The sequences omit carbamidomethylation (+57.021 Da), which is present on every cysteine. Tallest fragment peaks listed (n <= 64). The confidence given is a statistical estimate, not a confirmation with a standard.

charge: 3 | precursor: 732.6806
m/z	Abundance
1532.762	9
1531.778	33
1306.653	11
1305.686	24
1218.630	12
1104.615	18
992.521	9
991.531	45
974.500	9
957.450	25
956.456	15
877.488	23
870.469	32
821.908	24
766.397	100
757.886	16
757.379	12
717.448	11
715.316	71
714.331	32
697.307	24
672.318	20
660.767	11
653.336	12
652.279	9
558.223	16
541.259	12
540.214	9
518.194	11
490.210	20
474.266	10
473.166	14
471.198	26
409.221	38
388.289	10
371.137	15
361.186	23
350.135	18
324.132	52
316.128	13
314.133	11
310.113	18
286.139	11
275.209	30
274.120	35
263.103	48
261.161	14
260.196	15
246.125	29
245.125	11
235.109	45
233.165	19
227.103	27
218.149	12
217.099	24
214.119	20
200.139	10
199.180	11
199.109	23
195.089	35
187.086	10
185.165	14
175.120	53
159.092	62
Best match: FDSWEPESNLNCSELIKK
Posterior probability: 0.99
Calculated monoisotopic mass: 2195.0205 Da; Precursor error: -0.2 ppm; Cleavages seen: 11 of 17; Source protein: Chromo domain-containing protein (101740470, U3U9V0); Protein's organism: Bombyx mori
Fragment annotation:
- 159.092: Imm-W
- 235.109: a2
- 263.103: b2
- 275.209: y2
- 314.133: internal PES
- 350.135: b3
- 388.289: y3
- 518.194: b4-H2O
- 541.259: internal PESNL
- 653.336: y11++
- 717.448: y6
- 757.379: y13-H2O++
- 757.886: y13-NH3++
- 766.397: y13++
- 821.908: y14-H2O++
- 877.488: y7
- 974.500: y8-NH3
- 991.531: y8
- 1104.615: y9
- 1218.630: y10
- 1305.686: y11
- 1531.778: y13

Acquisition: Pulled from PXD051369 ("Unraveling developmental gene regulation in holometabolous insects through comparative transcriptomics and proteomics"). Source organism: Bombyx mori. Sample details: material: whole animal; time: pupa, day 3 post-pupation; stage: pupa. Proteolysis was carried out with trypsin. The instrument in this experiment was Orbitrap Exploris 480; ions were fragmented by HCD.